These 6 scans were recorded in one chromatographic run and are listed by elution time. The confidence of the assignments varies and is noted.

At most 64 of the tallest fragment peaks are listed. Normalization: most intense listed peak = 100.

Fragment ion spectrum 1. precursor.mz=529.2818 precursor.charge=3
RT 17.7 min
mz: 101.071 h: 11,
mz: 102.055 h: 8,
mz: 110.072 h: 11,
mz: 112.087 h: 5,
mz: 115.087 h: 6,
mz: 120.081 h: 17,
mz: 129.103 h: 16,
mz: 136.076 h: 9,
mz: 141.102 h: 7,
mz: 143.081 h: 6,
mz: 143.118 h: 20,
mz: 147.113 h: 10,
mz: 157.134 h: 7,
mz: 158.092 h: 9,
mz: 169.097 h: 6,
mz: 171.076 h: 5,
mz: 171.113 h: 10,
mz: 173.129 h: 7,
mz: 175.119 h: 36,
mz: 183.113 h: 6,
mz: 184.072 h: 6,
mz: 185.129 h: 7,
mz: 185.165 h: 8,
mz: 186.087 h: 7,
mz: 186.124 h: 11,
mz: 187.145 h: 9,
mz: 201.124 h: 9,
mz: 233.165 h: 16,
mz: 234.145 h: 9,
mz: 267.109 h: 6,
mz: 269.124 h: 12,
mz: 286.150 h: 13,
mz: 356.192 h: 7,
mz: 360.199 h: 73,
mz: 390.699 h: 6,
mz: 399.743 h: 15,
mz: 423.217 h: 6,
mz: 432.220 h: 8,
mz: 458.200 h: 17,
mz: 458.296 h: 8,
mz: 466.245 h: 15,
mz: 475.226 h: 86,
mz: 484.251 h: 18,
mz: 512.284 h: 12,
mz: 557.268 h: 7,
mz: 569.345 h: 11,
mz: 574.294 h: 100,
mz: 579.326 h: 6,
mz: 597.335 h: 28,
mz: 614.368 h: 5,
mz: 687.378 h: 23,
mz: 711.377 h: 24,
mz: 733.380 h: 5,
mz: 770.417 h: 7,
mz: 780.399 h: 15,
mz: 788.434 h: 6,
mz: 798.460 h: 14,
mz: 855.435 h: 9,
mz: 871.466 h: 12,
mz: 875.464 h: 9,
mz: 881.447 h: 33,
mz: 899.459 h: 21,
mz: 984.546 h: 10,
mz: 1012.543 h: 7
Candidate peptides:
  ERPTINSTIVN[Deamidated]GQR: 99%
Explained peaks:
574.29	y5
475.23	y4
360.20	y3
175.12	y1
881.45	b8-H2O
597.34	b5
711.38	b6
687.38	y6
899.46	b8
484.25	b4
458.20	y4-NH3
780.40	b7-H2O
466.25	b4-H2O
286.15	b2
871.47	a8
269.12	b2-NH3
101.07	immonium Q
569.35	a5
984.55	a9
158.09	y1-NH3
875.46	y8
102.06	a1
186.09	internal GQ
770.42	y7-H2O
557.27	y5-NH3
1012.54	b9
356.19	b6++
788.43	y7
579.33	b5-H2O
112.09	immonium R-NH3

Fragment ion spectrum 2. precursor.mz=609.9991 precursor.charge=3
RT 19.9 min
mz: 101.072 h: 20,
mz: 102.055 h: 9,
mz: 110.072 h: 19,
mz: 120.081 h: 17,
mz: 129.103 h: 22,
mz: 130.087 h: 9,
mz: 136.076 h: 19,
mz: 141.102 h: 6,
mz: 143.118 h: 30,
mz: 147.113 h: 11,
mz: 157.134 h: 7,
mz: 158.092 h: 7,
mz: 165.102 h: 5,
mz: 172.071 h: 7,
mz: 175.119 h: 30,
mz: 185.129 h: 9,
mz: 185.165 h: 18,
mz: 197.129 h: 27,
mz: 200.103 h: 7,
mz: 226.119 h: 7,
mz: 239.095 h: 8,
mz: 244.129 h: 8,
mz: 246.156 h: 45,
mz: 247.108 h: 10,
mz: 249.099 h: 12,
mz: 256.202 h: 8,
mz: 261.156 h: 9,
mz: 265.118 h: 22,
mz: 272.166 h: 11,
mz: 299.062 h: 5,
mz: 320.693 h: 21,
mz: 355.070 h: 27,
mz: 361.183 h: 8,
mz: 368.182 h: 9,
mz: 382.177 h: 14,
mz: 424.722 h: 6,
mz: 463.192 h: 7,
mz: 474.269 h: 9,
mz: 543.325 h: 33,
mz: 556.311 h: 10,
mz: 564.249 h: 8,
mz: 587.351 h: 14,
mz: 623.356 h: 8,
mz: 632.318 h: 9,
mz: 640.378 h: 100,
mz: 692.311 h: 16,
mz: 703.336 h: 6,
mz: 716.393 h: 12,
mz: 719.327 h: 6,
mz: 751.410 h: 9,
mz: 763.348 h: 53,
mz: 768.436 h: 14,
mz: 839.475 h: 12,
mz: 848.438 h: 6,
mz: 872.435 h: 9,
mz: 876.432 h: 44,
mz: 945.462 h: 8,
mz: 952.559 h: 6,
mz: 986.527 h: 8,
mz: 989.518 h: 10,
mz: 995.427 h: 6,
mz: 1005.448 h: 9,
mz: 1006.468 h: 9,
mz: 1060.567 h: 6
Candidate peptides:
  [Carbamidomethyl]-GGGPTHQAILAQPPATVR: 50%
  GGGPTH[Carbamidomethyl]QAILAQPPATVR: 15%
Explained peaks (best match):
640.38	y6
763.35	b8
876.43	b9
543.33	y5
175.12	y1
320.69	y6++
101.07	immonium Q
110.07	immonium H
692.31	b7
768.44	y7
382.18	b8++
839.48	y8
272.17	y5++
989.52	b10
751.41	y7-NH3
185.13	internal AI
623.36	y6-NH3
564.25	b6
200.10	internal QA
172.07	b2
226.12	internal QP
157.13	internal AI-CO
158.09	y1-NH3
848.44	a9
952.56	y9

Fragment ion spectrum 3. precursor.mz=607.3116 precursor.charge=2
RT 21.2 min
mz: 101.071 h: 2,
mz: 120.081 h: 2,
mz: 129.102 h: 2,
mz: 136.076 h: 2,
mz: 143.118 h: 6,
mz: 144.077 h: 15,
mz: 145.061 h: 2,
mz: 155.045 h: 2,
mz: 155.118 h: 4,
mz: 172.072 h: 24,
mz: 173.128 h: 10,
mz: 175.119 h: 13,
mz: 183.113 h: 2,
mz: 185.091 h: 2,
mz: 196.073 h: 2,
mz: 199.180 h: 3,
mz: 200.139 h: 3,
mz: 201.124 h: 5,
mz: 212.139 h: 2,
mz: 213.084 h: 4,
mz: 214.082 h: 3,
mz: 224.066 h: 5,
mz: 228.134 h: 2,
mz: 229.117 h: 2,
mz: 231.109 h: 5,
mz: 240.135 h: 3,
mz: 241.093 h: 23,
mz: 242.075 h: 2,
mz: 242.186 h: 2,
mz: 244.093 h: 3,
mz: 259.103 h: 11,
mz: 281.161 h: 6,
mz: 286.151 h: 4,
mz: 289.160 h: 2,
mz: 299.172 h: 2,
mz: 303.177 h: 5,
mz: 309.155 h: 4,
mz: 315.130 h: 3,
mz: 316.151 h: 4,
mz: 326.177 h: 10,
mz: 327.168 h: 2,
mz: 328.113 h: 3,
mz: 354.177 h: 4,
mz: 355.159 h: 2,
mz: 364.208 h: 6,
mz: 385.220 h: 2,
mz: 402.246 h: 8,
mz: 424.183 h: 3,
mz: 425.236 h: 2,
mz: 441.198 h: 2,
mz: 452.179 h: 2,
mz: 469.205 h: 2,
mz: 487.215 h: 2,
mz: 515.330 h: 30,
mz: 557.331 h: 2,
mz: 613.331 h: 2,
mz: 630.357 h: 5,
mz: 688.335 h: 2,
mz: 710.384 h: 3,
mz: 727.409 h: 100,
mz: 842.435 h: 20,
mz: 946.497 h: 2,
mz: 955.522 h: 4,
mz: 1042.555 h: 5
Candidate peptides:
  [Carbamidomethyl]-GGSIDPDIVQR: 65%
Explained peaks:
727.41	y6
515.33	y4
172.07	b2
241.09	b3-H2O
842.44	y7
144.08	a2
175.12	y1
259.10	b3
173.13	internal SI-CO
402.25	y3
364.21	y6++
201.12	internal SI
231.11	a3
1042.56	y9
303.18	y2
630.36	y5
955.52	y8
286.15	y2-NH3
316.15	internal SID
354.18	b4-H2O
710.38	y6-NH3
328.11	internal DPD
200.14	internal VQ-CO
229.12	internal ID
228.13	internal VQ
145.06	internal GS
101.07	immonium Q
425.24	internal PDIV
441.20	internal IDPD
385.22	y3-NH3
487.22	b5
469.21	b5-H2O
183.11	internal SI-H2O
613.33	y5-NH3

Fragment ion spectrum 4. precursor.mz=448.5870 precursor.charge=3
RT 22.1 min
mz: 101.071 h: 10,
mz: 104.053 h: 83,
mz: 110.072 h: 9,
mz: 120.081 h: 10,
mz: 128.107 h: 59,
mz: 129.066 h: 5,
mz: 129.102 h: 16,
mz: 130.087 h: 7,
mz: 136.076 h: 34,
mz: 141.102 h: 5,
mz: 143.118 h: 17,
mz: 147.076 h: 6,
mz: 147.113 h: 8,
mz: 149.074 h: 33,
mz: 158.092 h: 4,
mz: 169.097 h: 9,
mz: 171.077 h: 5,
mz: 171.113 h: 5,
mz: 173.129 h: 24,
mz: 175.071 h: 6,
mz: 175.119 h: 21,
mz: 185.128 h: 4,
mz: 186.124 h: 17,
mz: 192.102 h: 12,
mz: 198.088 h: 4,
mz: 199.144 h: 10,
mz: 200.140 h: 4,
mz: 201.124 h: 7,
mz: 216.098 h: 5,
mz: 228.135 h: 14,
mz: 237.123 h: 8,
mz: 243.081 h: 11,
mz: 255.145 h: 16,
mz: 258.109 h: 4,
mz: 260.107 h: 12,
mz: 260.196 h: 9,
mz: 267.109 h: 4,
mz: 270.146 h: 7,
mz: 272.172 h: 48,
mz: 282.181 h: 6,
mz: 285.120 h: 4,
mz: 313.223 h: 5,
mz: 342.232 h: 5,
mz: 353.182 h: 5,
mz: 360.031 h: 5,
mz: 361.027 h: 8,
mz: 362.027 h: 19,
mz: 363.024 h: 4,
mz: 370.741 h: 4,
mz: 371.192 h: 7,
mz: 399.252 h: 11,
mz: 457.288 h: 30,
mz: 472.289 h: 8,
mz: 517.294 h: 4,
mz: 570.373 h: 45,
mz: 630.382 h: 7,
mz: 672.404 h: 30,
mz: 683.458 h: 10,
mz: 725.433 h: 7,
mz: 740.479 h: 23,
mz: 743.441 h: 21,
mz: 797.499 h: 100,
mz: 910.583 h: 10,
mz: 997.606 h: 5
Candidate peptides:
  MQSSIGGLLK[Carbamidomethyl]PR: 90%
Explained peaks:
797.50	y7
104.05	immonium M
272.17	y2
570.37	y4
457.29	y3
173.13	internal SI-CO
740.48	y6
175.12	y1
143.12	internal IG-CO
255.15	y2-NH3
228.14	internal IGG
260.11	b2
399.25	y7++
243.08	b2-NH3
683.46	y5
101.07	immonium Q
910.58	y8
201.12	internal SI
175.07	internal SS
147.08	internal SS-CO
342.23	y5++
997.61	y9
171.11	internal IG
216.10	internal QS
198.09	internal QS-H2O
370.74	y6++
158.09	y1-NH3

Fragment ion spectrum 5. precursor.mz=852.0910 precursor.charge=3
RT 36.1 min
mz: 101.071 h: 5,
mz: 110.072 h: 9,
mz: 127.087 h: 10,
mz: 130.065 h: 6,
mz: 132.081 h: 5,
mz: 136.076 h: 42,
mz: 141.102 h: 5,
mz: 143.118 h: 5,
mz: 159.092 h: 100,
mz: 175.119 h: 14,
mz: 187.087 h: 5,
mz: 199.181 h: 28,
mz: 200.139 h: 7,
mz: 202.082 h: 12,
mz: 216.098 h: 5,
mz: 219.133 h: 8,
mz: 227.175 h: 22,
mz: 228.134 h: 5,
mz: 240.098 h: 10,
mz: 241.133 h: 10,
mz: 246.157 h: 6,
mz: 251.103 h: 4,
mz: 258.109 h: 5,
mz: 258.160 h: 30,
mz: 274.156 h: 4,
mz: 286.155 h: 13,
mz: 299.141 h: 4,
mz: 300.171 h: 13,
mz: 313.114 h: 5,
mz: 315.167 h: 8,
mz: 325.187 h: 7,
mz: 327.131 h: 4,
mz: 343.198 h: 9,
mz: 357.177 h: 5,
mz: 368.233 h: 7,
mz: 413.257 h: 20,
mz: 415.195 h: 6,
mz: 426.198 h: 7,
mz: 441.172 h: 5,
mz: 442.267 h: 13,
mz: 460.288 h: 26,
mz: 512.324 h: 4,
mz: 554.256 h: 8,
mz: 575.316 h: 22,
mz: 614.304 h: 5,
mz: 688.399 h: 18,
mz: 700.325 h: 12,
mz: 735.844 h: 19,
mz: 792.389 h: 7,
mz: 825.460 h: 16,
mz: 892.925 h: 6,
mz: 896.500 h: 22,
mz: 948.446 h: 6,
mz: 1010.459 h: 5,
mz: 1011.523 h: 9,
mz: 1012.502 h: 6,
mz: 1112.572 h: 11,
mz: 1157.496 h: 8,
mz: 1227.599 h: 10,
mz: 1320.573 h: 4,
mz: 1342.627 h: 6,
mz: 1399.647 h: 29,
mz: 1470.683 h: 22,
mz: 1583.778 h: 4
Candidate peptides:
  ILWVEQSNLAGDDTDAHIDTLAR selected as M+1: 99%
Explained peaks:
159.09	immonium W
258.16	internal WV-CO
1399.65	y13
199.18	a2
460.29	y4
1470.68	y14
227.18	b2
575.32	y5
896.50	y8
413.26	b3
735.84	y14++
688.40	y6
825.46	y7
175.12	y1
286.16	internal WV
300.17	internal LW
202.08	internal SN
700.33	y13++
1112.57	y10
1227.60	y11
240.10	internal EQ-H2O
110.07	immonium H
1011.52	y9
315.17	internal SNL
792.39	y15++
200.14	internal NL-CO
1342.63	y12
948.45	y18-NH3++
892.93	y17++
415.20	internal WVE
246.16	y2
228.13	internal NL
101.07	immonium Q
216.10	internal QS
258.11	internal EQ
614.30	y11++
357.18	internal VEQ
512.32	b4
1583.78	y15

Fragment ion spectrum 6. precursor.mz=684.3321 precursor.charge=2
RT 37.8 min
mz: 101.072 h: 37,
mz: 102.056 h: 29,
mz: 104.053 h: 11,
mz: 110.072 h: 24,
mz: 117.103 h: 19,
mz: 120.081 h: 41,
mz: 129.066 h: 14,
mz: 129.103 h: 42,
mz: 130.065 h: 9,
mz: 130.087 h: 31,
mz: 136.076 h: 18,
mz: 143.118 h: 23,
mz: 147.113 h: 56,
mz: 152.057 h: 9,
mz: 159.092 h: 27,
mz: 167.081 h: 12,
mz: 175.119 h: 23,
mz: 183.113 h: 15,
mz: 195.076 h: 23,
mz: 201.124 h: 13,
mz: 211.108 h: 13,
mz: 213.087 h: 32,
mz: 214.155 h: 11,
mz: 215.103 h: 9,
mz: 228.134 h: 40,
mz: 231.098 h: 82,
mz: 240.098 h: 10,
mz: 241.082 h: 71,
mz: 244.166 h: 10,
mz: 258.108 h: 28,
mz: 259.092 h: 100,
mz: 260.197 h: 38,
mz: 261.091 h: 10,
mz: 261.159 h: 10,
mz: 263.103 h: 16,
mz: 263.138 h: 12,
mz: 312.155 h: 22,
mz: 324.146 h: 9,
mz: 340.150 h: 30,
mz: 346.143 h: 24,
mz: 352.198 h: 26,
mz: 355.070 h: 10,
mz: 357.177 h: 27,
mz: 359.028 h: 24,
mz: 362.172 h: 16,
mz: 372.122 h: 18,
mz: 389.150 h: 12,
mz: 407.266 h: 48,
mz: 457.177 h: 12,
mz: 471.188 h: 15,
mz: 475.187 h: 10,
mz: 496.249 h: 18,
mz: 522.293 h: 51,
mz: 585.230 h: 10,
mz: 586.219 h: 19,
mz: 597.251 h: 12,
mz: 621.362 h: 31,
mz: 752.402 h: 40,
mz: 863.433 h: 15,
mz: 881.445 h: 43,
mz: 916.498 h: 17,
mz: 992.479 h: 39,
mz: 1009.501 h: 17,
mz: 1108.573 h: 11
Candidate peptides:
  EEVQEMVDFLK selected as M+1: 99%
Explained peaks:
259.09	b2
231.10	a2
241.08	b2-H2O
147.11	y1
522.29	y4
407.27	y3
881.45	y7
129.10	y1-H2O
120.08	immonium F
752.40	y6
228.13	internal VQ
992.48	y8-NH3
260.20	y2
101.07	immonium Q
130.09	y1-NH3
621.36	y5
340.15	b3-H2O
102.06	a1
258.11	internal QE
357.18	internal EVQ
346.14	internal MVD
496.25	y8-H2O++
1009.50	y8
263.10	internal DF
362.17	internal VDF
863.43	y7-H2O
597.25	b5-H2O
389.15	internal QEM
104.05	immonium M
1108.57	y9
475.19	internal EMVD
261.09	internal EM
261.16	internal FL
240.10	internal QE-H2O
215.10	internal VD

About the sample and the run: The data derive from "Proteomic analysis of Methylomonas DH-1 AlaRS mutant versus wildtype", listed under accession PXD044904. The sample comes from Methylomonas sp. The sample: strain: DH-1; material: cells; medium: nitrate mineral salts medium with 20% methane. Enzymatic digestion was performed using trypsin. Mass spectrometer: Q Exactive Plus. Fragmentation method: HCD.